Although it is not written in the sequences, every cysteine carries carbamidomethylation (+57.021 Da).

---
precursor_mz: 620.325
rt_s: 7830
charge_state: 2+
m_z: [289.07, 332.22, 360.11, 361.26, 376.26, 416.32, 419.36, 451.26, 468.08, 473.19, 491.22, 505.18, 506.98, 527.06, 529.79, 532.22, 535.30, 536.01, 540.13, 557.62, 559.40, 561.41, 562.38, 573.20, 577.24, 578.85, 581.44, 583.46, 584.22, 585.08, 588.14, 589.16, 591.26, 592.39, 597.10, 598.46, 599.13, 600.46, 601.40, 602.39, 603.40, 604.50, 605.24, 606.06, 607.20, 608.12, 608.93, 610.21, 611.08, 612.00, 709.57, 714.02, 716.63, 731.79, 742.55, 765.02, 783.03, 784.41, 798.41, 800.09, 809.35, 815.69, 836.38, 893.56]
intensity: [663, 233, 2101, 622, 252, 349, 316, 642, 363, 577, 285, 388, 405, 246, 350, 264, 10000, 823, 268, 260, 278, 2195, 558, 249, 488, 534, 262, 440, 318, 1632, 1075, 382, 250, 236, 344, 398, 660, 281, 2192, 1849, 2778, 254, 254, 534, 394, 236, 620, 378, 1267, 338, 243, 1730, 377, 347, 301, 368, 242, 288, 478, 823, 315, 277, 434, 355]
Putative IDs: no confident match
Neutral mass: 1238.635 Da

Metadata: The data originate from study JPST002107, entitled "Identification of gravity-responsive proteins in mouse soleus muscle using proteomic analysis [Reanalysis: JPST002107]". Organism(s): Mus musculus. The proteins had been digested by trypsin. Spectra from LTQ Orbitrap Elite, fragmentation method CID. Fragment m/z values are accurate only to about 0.5.